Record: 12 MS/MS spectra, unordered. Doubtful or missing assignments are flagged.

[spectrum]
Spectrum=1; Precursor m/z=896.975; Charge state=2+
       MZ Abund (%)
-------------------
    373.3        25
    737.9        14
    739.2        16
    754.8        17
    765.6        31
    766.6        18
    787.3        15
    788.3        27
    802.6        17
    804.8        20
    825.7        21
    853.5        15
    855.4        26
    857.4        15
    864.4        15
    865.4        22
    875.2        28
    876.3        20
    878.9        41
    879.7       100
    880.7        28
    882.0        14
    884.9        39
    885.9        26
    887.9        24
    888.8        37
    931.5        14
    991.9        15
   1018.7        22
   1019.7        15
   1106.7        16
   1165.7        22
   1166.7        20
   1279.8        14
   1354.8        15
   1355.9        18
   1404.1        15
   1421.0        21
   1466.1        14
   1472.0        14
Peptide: PVLEFTDGFTSLLPEK
ID confidence: 55%
Assigned peaks: 373.3 [y3]; 887.9 [precursor-H2O++]; 1421.0 [b13]; 802.6 [b7]; 1106.7 [y10]; 1354.8 [y12]; 991.9 [y9]; 1279.8 [a12]

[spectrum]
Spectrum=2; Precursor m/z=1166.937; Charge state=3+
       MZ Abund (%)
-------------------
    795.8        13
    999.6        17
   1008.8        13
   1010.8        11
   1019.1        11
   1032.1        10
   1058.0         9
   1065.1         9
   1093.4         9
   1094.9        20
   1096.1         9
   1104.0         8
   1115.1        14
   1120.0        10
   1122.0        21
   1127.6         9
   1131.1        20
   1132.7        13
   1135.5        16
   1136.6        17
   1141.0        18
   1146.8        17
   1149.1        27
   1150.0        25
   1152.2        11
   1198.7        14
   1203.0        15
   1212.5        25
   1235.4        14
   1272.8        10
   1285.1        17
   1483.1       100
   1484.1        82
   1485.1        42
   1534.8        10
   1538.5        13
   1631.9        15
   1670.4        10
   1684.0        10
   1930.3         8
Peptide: FLKDDLQAYPTQYFVSVPLVYDTLYSGVQK picked at isotope +1
ID confidence: 55%
Assigned peaks: 1483.1 [y13]; 1484.1 [y13 isotope]; 1094.9 [b9 or y19-H2O++]; 1203.0 [y21++]; 1008.8 [b17++]; 1010.8 [y9]; 1272.8 [y11]; 1534.8 [b26++]; 1104.0 [y19++]

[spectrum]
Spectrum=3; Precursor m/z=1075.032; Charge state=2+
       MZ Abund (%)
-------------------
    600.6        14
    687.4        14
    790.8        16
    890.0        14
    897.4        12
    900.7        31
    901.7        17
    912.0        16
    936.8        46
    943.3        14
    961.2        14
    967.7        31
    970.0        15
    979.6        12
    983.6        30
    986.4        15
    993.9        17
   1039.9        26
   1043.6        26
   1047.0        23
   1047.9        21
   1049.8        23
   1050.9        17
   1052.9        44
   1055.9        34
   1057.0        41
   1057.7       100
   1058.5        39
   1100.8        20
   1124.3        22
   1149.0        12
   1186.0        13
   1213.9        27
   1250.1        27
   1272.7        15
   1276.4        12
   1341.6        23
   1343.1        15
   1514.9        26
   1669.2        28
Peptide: NEHDSFAVTVLQTLLGGGGSF
ID confidence: 80%
Assigned peaks: 936.8 [y10]; 900.7 [b8]; 983.6 [b9-H2O]; 1669.2 [b15]; 1213.9 [b11]; 1250.1 [y13]; 1049.8 [y11]; 1100.8 [b10]; 901.7 [b8 isotope]; 1050.9 [y11 isotope]; 790.8 [y9-H2O]; 1149.0 [y12]

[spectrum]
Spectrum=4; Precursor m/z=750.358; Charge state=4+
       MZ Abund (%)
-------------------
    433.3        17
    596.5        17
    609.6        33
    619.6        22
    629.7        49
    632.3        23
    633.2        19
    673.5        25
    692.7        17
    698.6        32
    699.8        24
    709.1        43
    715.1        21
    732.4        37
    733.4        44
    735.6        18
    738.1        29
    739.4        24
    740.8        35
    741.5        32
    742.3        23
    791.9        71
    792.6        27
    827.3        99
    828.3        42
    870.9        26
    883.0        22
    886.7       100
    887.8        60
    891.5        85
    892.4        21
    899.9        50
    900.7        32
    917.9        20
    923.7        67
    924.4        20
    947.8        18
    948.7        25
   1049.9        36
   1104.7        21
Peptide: DDASVRDDTELQAWWQEIVNVGHADK picked at isotope +1
ID confidence: 40%
Runners-up: DDASVRDDTELQAWWQEIVN(deam)VGHADK - 20%
Assigned peaks for the first candidate: 827.3 [y14++]; 791.9 [y13++]; 709.1 [b13++]; 609.6 [b11++]; 698.6 [y12++]; 673.5 [b12++]; 632.3 [y16+++]; 947.8 [y16++]

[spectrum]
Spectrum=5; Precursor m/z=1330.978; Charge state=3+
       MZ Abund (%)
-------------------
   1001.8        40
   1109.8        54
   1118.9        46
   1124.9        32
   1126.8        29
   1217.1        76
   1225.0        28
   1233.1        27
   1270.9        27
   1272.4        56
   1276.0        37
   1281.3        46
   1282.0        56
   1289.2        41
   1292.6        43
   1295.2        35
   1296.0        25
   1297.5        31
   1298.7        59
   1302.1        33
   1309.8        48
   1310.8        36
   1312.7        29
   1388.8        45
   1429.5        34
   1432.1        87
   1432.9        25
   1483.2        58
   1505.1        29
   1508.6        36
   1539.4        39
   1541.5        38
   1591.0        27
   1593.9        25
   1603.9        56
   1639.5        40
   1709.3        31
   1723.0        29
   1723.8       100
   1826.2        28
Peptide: TSLDEPAAELTSVDEPVPAMVEHSEGTPVPQEAVQTTK picked at isotope +1
ID confidence: 40%
Runners-up: TSLDEPAAELTSVDEPVPAMVEHSEGTPVPQ(deam)EAVQTTK - 10%; TSLDEPAAELTSVDEPVPAMVEHSEGTPVPQEAVQ(deam)TTK - 10%
Assigned peaks for the first candidate: 1432.1 [y27++]; 1217.1 [y23++]; 1298.7 [y12]; 1281.3 [y24++]; 1118.9 [y21++]; 1001.8 [y9]; 1429.5 [b14]; 1723.0 [y33++]

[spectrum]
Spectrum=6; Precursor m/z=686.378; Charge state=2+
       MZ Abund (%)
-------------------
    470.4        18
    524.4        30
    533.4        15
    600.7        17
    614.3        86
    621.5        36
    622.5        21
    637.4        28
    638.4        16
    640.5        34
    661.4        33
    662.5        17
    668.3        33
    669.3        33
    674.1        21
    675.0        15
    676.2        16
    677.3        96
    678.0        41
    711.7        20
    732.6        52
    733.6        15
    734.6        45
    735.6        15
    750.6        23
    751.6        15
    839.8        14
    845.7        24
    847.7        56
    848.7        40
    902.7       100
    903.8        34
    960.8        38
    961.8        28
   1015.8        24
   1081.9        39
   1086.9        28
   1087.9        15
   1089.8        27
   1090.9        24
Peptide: SGHEILLFDALR picked at isotope +1
ID confidence: 99%
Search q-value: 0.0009; Stretches of unproven order: S1-G2, F8-R12
Assigned peaks: 677.3 [precursor-H2O++]; 614.3 [y10++]; 847.7 [y7]; 732.6 [b7-H2O]; 734.6 [y6]; 960.8 [y8]; 621.5 [y5]; 524.4 [b5]; 637.4 [b6]; 961.8 [y8 isotope]; 1089.8 [y9]; 1090.9 [y9 isotope]; 750.6 [b7]; 735.6 [y6 isotope]; 733.6 [b7-H2O isotope]

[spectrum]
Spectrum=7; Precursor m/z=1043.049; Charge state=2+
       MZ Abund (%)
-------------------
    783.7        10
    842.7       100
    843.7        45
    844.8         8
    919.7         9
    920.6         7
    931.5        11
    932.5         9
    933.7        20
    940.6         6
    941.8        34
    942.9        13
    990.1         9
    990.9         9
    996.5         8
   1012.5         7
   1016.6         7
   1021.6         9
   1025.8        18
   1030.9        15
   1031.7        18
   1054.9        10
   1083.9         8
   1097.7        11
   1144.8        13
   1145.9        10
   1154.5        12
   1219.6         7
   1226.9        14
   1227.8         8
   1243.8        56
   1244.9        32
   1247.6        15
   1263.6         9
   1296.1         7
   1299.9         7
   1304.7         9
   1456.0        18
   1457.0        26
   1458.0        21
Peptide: W(diox)QEQDAQILVPGDIISIK
ID confidence: 35%
Assigned peaks: 842.7 [y8]; 1243.8 [b10]; 843.7 [y8 isotope]; 941.8 [y9]; 1244.9 [b10 isotope]; 1031.7 [b8]; 1226.9 [b10-NH3]; 942.9 [y9 isotope]; 1144.8 [b9]; 1054.9 [y10]; 1145.9 [b9 isotope]; 1227.8 [b10-NH3 isotope]; 1296.1 [y12]

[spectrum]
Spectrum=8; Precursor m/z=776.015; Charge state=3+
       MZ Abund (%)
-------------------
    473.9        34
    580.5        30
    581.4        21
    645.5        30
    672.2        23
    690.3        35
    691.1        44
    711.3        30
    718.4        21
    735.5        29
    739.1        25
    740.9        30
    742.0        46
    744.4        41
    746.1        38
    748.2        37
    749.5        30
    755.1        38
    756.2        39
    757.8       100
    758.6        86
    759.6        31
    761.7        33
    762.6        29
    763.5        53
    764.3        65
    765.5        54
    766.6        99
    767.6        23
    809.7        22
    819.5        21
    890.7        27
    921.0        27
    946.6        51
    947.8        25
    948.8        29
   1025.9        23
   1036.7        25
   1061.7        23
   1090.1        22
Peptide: SAPTHGDEQILDDPMGQEQEK picked at isotope +1
ID confidence: 75%
Assigned peaks: 946.6 [y8]; 690.3 [b13++]; 473.9 [y8++]; 645.5 [y11++]; 947.8 [y8 isotope]; 739.1 [b14++]; 1025.9 [b19++]; 1090.1 [b20++]; 718.4 [y6]

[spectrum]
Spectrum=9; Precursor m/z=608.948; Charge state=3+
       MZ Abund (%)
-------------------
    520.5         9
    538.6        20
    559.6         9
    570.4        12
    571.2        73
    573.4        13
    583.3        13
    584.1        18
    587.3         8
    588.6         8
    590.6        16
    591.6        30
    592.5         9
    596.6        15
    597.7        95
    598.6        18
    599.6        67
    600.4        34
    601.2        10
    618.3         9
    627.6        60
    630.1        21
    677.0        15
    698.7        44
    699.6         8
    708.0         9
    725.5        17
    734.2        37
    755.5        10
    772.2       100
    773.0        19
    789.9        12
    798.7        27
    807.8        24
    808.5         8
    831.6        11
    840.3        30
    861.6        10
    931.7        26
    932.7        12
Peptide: NPAFHGW(diox)EVHEQVDK
ID confidence: 85%
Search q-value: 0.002; Stretches of unproven order: P2-A3, G6-V9, E11-D14
Assigned peaks: 772.2 [y12++]; 571.2 [y14+++]; 698.7 [y11++]; 840.3 [b14++]; 630.1 [y10++]; 755.5 [y6]; 618.3 [y5]

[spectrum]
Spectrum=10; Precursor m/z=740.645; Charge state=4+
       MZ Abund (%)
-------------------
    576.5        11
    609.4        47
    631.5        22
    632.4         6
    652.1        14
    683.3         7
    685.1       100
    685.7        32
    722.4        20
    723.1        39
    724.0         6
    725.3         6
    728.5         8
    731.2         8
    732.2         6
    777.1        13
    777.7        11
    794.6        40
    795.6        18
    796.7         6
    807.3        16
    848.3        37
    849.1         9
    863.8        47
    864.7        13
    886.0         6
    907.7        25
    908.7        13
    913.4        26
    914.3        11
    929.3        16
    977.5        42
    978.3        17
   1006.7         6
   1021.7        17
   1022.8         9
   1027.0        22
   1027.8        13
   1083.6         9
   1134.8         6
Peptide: RAQEAVVN(deam)GRPFSEALVQVLYNVNER
ID confidence: 75%
Assigned peaks: 863.8 [b16++]; 977.5 [b18++]; 794.6 [y6]; 723.1 [b20+++]; 848.3 [b23+++]; 907.7 [y7]; 631.5 [y5]; 795.6 [y6 isotope]; 908.7 [y7 isotope]; 1083.6 [b20++]; 1006.7 [y8]; 1134.8 [y9]; 632.4 [y5 isotope]

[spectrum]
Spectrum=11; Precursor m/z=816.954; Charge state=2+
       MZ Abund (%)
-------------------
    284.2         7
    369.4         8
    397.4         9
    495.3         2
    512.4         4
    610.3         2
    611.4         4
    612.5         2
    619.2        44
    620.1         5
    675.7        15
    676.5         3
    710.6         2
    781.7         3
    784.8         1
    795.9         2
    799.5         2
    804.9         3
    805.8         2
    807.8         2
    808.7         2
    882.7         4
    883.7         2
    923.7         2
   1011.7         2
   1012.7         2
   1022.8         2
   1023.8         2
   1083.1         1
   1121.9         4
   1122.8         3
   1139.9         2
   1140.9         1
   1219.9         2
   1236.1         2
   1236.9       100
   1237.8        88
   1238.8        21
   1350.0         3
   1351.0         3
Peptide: IGIIPQETAVVW(diox)FK
ID confidence: 90%
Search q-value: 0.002; Protein match: Chlorophyll a-b binding protein, chloroplastic (Lhca3-2, D8TDJ6); Position in protein: 129-142; Species: Selaginella moellendorffii; Stretches of unproven order: I1-I3, W12-K14
Assigned peaks: 1236.9 [y10]; 1237.8 [y10 isotope]; 619.2 [y10++]; 675.7 [y11++]; 397.4 [b4]; 369.4 [a4]; 284.2 [b3]; 611.4 [y4]; 512.4 [y3]; 1121.9 [b11]; 882.7 [y7]; 1350.0 [y11]; 781.7 [y6]; 1022.8 [b10]; 710.6 [y5]; 612.5 [y4 isotope]; 1011.7 [y8]; 1139.9 [y9]; 883.7 [y7 isotope]; 1023.8 [b10 isotope]; 923.7 [b9]; 1140.9 [y9 isotope]

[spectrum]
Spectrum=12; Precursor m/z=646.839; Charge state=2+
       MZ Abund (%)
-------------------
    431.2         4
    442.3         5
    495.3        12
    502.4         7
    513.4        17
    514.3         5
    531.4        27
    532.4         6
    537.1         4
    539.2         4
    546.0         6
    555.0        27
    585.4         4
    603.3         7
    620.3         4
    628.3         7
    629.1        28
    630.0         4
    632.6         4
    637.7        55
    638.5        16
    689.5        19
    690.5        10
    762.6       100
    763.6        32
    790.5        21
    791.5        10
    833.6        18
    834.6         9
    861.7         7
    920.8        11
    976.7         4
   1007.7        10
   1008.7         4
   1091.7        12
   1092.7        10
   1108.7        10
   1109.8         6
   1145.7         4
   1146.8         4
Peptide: AITSSAPGSSSTVK
ID confidence: 99%
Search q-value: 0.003; Stretches of unproven order: A1-I2, P7-V13
Assigned peaks: 762.6 [y8]; 637.7 [precursor-H2O++]; 763.6 [y8 isotope]; 555.0 [y12++]; 531.4 [b6]; 833.6 [y9]; 513.4 [b6-H2O]; 1091.7 [y12-NH3]; 920.8 [y10]; 1092.7 [y12-NH3 isotope]; 1007.7 [y11]; 1108.7 [y12]; 834.6 [y9 isotope]; 532.4 [b6 isotope]; 546.0 [y12-H2O++]; 1109.8 [y12 isotope]; 442.3 [b5-H2O]; 514.3 [b6-H2O isotope]; 1008.7 [y11 isotope]; 1146.8 [b13]

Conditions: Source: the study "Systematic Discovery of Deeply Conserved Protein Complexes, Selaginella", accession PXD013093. Taxonomy: Selaginella moellendorffii. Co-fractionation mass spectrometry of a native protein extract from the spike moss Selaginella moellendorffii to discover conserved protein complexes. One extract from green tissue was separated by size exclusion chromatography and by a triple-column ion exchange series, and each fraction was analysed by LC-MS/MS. Digestion protease: trypsin. The instrument in this experiment was Orbitrap Fusion Lumos. Expect fragment mass errors of up to 0.5 m/z.